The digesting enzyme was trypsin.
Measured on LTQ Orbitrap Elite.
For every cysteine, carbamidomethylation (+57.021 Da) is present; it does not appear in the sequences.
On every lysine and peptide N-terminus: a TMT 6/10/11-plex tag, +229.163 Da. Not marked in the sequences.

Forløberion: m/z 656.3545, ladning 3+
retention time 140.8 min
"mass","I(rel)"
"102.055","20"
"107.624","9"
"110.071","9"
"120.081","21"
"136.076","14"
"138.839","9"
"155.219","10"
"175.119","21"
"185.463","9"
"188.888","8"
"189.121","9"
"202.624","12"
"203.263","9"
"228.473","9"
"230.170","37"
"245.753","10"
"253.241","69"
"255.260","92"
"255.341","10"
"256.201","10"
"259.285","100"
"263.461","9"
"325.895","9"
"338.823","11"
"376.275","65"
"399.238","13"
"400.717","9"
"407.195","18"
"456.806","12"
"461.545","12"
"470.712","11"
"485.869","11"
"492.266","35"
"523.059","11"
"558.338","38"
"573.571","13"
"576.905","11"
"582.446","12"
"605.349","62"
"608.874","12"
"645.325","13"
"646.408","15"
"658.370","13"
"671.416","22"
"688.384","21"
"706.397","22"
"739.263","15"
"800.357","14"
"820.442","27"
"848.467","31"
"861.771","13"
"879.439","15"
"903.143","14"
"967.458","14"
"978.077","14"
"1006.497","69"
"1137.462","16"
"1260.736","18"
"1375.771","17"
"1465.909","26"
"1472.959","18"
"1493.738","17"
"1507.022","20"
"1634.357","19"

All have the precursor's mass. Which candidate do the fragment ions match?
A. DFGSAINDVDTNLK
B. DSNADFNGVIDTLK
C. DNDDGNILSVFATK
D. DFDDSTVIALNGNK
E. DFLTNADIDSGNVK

Candidate E: DFLTNADIDSGNVK. Matched b and y fragment ions: 3 for A, 1 for B, 1 for C, 2 for D and 8 for E.

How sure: confident, 99%
Assigned peaks:
m/z 120.081: imm F
m/z 230.170: whole tag
m/z 376.275: y1
m/z 492.266: b2
m/z 605.349: b3
m/z 646.408: y4
m/z 688.384: b4-H2O
m/z 706.397: b4
m/z 820.442: b5
m/z 848.467: y6
m/z 1006.497: b7